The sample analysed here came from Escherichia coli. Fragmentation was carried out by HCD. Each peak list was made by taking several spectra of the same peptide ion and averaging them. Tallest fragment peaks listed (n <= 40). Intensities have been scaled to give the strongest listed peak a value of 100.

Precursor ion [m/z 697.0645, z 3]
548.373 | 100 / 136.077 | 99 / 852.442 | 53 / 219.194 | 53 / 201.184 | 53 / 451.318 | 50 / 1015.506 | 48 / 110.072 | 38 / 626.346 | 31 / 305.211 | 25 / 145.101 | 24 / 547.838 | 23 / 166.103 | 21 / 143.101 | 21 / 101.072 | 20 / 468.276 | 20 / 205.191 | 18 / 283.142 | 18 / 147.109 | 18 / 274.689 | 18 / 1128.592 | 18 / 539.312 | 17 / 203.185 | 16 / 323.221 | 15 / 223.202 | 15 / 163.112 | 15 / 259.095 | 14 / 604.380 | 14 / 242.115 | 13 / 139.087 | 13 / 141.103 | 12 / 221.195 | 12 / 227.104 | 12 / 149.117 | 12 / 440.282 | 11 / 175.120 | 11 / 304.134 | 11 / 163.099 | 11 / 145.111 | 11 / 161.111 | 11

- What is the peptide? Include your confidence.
  [iTRAQ8plex]-YASPEYIQATLPK[iTRAQ8plex]
Confidence: 0.99

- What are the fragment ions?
  451.318 = y1, 548.373 = y2, 274.689 = y2^2+, 468.276 = b1, 539.312 = b2, 626.346 = b3, 852.442 = b5, 1015.506 = b6, 1128.592 = b7, 440.282 = a1, 227.104 = int(PE), 101.072 = Q immonium, 136.077 = Y immonium, 305.211 = cleaved tag

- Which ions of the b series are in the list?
  b1, b2, b3, b5, b6 and b7.

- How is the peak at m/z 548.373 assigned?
  m/z 548.373 is due to y2, that is, the last 2 residues (PK), charge 1+.

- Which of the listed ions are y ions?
  y1 and y2.